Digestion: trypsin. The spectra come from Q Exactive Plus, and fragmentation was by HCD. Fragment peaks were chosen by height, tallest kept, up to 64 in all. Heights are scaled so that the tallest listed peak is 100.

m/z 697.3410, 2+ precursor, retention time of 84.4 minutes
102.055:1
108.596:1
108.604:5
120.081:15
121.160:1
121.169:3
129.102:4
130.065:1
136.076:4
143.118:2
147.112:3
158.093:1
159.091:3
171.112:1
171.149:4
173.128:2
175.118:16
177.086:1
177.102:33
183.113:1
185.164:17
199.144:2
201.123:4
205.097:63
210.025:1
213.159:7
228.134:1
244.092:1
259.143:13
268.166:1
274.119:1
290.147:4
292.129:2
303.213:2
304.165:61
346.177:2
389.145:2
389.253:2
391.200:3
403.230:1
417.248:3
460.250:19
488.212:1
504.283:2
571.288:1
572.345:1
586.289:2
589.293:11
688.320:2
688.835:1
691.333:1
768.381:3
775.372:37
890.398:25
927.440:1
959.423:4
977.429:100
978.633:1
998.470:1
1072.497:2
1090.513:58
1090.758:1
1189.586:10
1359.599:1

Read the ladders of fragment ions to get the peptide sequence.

Precursor m/z 697.3410, charge 2+, neutral mass 1392.667 Da.

y series read C-terminus first; origin at water plus a proton (19.018):
y1 175.118: +156.100 = R
y2 290.147: +115.029 = D
y3 403.230: +113.083 = L/I
y4 460.250: +57.020 = G
y5 589.293: +129.043 = E
y6 775.372: +186.079 = W
y7 890.398: +115.026 = D
y8 977.429: +87.031 = S
y9 1090.513: +113.084 = L/I
y10 1189.586: +99.073 = V
Intact peptide (MH+) less the final y ion: 204.09 = tentatively F + G, order unknown

b ladder (N-terminus first), start = proton (1.007):
b2 205.097: +204.090 = tentatively F + G, order unknown
b3 304.165: +99.068 = V
b4 417.248: +113.083 = L/I
b5 504.283: +87.035 = S

Result: [gap 204.090]VLSDWEGLDR, incomplete where a mass is shown. Read L as L or I.

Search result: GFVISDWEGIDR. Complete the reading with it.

- GF: calculated 204.090, observed 204.090
Peptide mass: 1392.667 Da (calculated).

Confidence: confident
Fragment matches:
m/z 102.055: imm E
m/z 120.081: imm F
m/z 143.118: internal GI-CO
m/z 158.093: y1-NH3
m/z 159.091: imm W
m/z 171.112: internal GI
m/z 173.128: internal IS-CO
m/z 175.118: y1
m/z 177.102: a2
m/z 183.113: internal IS-H2O
m/z 185.164: internal VI-CO
m/z 201.123: internal IS
m/z 205.097: b2
m/z 213.159: internal VI
m/z 290.147: y2
m/z 304.165: b3
m/z 389.145: internal SDW
m/z 389.253: a4
m/z 403.230: y3
m/z 417.248: b4
m/z 460.250: y4
m/z 504.283: b5
m/z 571.288: y5-H2O
m/z 586.289: y10-H2O++
m/z 589.293: y5
m/z 775.372: y6
m/z 890.398: y7
m/z 959.423: y8-H2O
m/z 977.429: y8
m/z 1072.497: y9-H2O
m/z 1090.513: y9
m/z 1189.586: y10